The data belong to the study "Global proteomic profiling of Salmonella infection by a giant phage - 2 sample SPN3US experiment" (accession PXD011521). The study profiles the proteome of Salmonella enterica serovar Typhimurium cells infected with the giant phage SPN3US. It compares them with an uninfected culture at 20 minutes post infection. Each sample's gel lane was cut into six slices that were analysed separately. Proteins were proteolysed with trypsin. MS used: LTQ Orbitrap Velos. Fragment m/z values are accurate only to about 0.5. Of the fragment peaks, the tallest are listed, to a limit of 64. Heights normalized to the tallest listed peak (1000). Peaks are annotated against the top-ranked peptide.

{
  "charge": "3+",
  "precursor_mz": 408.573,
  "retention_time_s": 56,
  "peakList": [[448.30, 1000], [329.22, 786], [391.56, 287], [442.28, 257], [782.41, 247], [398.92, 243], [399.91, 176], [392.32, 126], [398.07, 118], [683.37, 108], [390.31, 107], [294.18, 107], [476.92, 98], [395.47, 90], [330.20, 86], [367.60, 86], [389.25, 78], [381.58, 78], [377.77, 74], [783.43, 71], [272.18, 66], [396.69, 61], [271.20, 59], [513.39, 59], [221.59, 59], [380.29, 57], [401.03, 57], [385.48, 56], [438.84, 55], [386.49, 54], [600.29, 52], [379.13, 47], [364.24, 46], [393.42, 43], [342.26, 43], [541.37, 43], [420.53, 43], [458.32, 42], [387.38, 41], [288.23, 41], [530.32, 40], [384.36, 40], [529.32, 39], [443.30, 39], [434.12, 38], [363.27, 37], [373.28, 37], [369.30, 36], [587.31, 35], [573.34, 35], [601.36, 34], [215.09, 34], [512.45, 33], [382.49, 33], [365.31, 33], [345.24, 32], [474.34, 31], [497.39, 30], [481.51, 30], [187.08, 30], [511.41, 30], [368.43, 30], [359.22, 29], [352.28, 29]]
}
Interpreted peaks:
272.18 → y2
329.22 → y3
364.24 → y7^2+
391.56 → b8^2+
442.28 → y4
443.30 → y4 iso1
448.30 → b9^2+
476.92 → b10^2+
497.39 → b5
513.39 → y10^2+
541.37 → y5
683.37 → b7
782.41 → b8
783.43 → b8 iso1
Sequence: VVGQLGQ[Deamidated]VLGPR (probable) / VVGQ[Deamidated]LGQVLGPR (unlikely)
Too few site-determining ions to place the modification firmly.
Formula: C54H94N16O16
Calculated monoisotopic mass: 1222.7034 Da
Explained intensity: 52%
Bonds covered: 6 of 11
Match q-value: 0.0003